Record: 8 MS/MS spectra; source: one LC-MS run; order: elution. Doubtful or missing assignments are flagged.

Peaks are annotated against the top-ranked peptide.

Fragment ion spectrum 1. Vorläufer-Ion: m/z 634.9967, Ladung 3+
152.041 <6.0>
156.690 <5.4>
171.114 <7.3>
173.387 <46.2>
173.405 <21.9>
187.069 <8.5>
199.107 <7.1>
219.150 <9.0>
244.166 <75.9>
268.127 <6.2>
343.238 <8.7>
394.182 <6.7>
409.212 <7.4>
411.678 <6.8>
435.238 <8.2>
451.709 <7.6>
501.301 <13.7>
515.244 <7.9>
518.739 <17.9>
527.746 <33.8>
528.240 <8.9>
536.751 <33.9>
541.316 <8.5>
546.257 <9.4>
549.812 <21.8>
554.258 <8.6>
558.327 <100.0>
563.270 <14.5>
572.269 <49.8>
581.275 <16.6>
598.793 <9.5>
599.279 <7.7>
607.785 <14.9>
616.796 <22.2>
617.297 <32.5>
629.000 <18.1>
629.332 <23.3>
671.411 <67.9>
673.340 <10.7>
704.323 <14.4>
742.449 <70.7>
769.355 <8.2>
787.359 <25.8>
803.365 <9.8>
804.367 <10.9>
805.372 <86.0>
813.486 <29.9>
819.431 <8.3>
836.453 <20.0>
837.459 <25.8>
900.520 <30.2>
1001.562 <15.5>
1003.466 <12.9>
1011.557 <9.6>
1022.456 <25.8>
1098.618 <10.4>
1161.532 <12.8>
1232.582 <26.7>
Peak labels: 244.166 = y2 +PK | 343.238 = y3 +V | 501.301 = y5 +SA | 558.327 = y6 +G | 671.411 = y7 +L | 742.449 = y8 +A | 813.486 = y9 +A | 900.520 = y10 +S | 1001.562 = y11 +T | 1098.618 = y12 +P | 549.812 = y12^2 | 546.257 = b5 | 617.297 = b6 +A | 704.323 = b7 +S | 805.372 = b8 +T | 1003.466 = b10 +PT | 1161.532 = b12 +SA | 581.275 = b12^2 | 1232.582 = b13 +A | 616.796 = b13^2 | 673.340 = b14^2 +L | 199.107 = b2-NH3 | 528.240 = b5-H2O | 599.279 = b6-H2O | 787.359 = b8-H2O | 394.182 = b8-H2O^2 | 536.751 = b11-H2O^2 | 572.269 = b12-H2O^2 | 607.785 = b13-H2O^2 | 629.000 = precursor-H2O^3 | 629.332 = precursor-NH3^3 | 171.114 = int LG
Sequence: KSNQ(deam)SASTPTSAALGSAVPK
Certainty: tentative
Other possibilities: KSN(deam)QSASTPTSAALGSAVPK, tentative

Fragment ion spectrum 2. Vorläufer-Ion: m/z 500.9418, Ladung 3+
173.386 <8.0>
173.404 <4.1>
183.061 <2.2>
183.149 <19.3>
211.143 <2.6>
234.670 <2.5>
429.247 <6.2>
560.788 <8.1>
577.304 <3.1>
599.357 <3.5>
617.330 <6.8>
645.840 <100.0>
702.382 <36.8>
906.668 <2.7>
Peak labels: 577.304 = y5 | 560.788 = y9^2 | 617.330 = y10^2 +I | 645.840 = y11^2 +G | 702.382 = y12^2 +I | 211.143 = b2 +PI | 183.149 = a2
Sequence: PIGINC(cam)IRPFGTR
Certainty: fairly confident

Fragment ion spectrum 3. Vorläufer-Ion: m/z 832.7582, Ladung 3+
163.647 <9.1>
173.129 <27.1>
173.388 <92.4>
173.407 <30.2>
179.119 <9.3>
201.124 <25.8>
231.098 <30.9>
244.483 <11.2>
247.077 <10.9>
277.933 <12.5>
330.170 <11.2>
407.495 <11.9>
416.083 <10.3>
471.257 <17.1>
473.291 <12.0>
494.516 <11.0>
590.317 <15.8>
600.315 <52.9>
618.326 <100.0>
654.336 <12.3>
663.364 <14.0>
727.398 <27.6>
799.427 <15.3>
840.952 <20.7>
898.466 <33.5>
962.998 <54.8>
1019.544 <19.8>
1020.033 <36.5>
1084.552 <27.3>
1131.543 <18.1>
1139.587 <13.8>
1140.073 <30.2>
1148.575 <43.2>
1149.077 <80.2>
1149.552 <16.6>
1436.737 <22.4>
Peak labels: 663.364 = y12^2 | 727.398 = y14^2 +GA | 840.952 = y16^2 +NL | 898.466 = y17^2 +D | 962.998 = y18^2 +E | 1019.544 = y19^2 +L | 1148.575 = y21^2 +EQ(deam) | 201.124 = b2 +TV | 330.170 = b3 +E | 1436.737 = y14-NH3 | 1139.587 = y21-H2O^2 | 1140.073 = y21-NH3^2 | 173.129 = a2 | 1149.077 = y21^2 isotope
Sequence: TVEQ(deam)LEDNLGAGGLHLSKDETIR
Certainty: fairly confident

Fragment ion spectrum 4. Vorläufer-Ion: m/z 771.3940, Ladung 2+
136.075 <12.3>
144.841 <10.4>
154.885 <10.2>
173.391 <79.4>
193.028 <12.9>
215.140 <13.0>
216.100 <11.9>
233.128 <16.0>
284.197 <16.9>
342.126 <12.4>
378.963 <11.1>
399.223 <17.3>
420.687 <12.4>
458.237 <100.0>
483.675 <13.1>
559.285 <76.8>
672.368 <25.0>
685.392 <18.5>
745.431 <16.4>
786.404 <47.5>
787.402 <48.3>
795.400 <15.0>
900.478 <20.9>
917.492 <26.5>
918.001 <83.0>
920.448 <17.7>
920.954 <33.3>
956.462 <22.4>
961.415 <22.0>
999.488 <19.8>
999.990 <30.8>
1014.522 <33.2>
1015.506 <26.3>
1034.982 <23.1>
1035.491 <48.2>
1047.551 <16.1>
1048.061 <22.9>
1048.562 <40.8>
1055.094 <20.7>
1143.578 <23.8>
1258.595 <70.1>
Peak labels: 458.237 = y4 | 559.285 = y5 +T | 672.368 = y6 +I | 787.402 = y7 +N(deam) | 900.478 = y8 +L | 1015.506 = y9 +D | 1258.595 = y11 +DQ | 284.197 = b3 +GLI | 399.223 = b4 +D
Sequence: GLIDQDLN(deam)ITPEGR
Certainty: fairly confident

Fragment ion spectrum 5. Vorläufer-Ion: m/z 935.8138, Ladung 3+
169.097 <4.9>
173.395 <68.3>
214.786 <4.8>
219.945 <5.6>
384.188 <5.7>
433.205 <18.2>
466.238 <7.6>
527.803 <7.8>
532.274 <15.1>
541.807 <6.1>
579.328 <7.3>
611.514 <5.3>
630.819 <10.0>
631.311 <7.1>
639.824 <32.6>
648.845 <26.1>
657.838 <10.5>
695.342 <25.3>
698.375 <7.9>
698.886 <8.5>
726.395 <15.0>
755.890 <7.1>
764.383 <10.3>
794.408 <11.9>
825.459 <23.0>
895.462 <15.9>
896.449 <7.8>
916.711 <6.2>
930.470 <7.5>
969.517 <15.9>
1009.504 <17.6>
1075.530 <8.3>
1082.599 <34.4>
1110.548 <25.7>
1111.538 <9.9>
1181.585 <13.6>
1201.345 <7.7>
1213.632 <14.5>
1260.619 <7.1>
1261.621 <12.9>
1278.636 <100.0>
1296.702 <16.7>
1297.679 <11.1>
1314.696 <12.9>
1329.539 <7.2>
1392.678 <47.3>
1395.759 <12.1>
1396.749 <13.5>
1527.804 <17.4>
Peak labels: 433.205 = y4 | 532.274 = y5 +V | 695.342 = y6 +Y | 794.408 = y7 +V | 895.462 = y8 +T | 1009.504 = y9 +N | 1110.548 = y10 +T | 1181.585 = y11 +A | 1278.636 = y12 +P | 639.824 = y12^2 | 1392.678 = y13 +N | 466.238 = b4 | 579.328 = b5 +L | 726.395 = b6 +F | 825.459 = b7 +V | 969.517 = b9 +SG | 1082.599 = b10 +L | 541.807 = b10^2 | 1213.632 = b11 +M | 1314.696 = b12 +T | 1527.804 = b14 +VN | 1260.619 = y12-H2O | 1261.621 = y12-NH3 | 630.819 = y12-H2O^2 | 631.311 = y12-NH3^2 | 1297.679 = b12-NH3 | 648.845 = b12-H2O^2 | 1395.759 = b13-H2O | 1396.749 = b13-NH3 | 698.375 = b13-H2O^2 | 755.890 = b14-NH3^2 | 169.097 = int PA | 384.188 = int NPAT
Sequence: VTHQLFVSGLMTVNPATNTVYVNN(deam)GK
Certainty: fairly confident
Other possibilities: VTHQLFVSGLMTVNPATNTVYVN(deam)NGK, doubtful

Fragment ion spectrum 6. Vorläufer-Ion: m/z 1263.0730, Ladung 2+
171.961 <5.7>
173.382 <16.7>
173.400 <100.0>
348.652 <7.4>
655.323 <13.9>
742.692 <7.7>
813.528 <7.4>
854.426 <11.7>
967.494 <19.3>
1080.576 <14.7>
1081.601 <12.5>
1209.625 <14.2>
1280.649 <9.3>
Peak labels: 655.323 = b6 | 854.426 = b8 +AQ | 967.494 = b9 +I | 1080.576 = b10 +L | 1209.625 = b11 +E | 1280.649 = b12 +A
Sequence: IGHFAEAQILEAM(ox)EVDYIDESE
Certainty: fairly confident

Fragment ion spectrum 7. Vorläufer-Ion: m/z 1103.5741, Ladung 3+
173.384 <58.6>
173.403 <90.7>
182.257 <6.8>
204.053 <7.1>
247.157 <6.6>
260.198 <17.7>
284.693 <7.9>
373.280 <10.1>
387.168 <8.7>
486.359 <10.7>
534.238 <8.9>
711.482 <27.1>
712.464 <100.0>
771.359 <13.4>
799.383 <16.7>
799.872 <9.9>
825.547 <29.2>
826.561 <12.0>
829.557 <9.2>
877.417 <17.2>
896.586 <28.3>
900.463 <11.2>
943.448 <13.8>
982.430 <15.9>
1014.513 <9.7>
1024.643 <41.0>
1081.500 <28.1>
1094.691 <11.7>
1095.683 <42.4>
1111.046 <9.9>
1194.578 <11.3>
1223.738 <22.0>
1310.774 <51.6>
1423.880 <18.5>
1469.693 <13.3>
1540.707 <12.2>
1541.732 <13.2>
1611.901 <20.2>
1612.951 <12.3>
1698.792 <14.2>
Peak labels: 260.198 = y2 +LK | 373.280 = y3 +I | 486.359 = y4 +L | 712.464 = y6 +PQ(deam) | 825.547 = y7 +L | 896.586 = y8 +A | 1024.643 = y9 +Q | 1095.683 = y10 +A | 1223.738 = y11 +Q | 1310.774 = y12 +S | 1611.901 = y15 +GML | 982.430 = b9 | 1081.500 = b10 +V | 1194.578 = b11 +L | 1469.693 = b13 +M(ox)Q | 1540.707 = b14 +A | 387.168 = b4-H2O | 534.238 = b5-H2O
Sequence: AMTTFSSQQVLM(ox)QAGVGMLSQAQALPQ(deam)LILK at M+1
Certainty: fairly confident

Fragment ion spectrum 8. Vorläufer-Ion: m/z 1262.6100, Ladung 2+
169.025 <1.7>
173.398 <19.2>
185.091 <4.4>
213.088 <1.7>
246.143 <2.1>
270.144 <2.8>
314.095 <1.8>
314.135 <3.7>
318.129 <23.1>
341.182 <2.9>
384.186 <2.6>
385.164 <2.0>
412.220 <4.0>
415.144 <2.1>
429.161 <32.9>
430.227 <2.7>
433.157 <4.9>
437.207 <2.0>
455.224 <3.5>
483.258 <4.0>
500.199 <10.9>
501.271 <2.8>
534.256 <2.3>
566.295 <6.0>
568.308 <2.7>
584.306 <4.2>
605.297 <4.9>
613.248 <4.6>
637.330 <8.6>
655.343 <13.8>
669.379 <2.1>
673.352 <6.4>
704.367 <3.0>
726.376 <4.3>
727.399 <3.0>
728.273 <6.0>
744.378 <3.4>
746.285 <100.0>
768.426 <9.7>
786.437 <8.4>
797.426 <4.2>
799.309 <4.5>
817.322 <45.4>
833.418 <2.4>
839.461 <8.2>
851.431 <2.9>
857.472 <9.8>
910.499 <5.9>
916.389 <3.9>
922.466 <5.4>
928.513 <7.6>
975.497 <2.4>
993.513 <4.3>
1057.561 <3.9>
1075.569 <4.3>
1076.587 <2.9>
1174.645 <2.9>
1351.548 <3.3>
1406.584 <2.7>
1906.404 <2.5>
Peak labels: 318.129 = y3 +PSD | 433.157 = y4 +D | 746.285 = y7 +PTD | 817.322 = y8 +A | 916.389 = y9 +V | 430.227 = b5 | 501.271 = b6 +A | 673.352 = b8 +TA | 786.437 = b9 +I | 857.472 = b10 +A | 928.513 = b11 +A | 1075.569 = b12 +F | 1174.645 = b13 +V | 415.144 = y4-H2O | 728.273 = y7-H2O | 799.309 = y8-H2O | 270.144 = b3-H2O | 341.182 = b4-H2O | 412.220 = b5-H2O | 483.258 = b6-H2O | 584.306 = b7-H2O | 655.343 = b8-H2O | 768.426 = b9-H2O | 839.461 = b10-H2O | 910.499 = b11-H2O | 1057.561 = b12-H2O | 185.091 = int PS | 213.088 = int DP | 314.135 = int PTD | 429.161 = int PTDD | 613.248 = int PTDDPS
Sequence: SLSAAATAIAAFVGFTEVAPTDDPSD
Certainty: confident

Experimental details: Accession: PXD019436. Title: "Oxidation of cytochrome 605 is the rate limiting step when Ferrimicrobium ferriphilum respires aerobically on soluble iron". Species of origin: Ferrimicrobium acidiphilum DSM 19497. Experimental condition: run type: fraction series; strain: DSM 19497; material: cells; fraction: basic reverse phase fraction 06. The peptides result from digestion with trypsin. MS/MS on Orbitrap Fusion, fragmentation by HCD.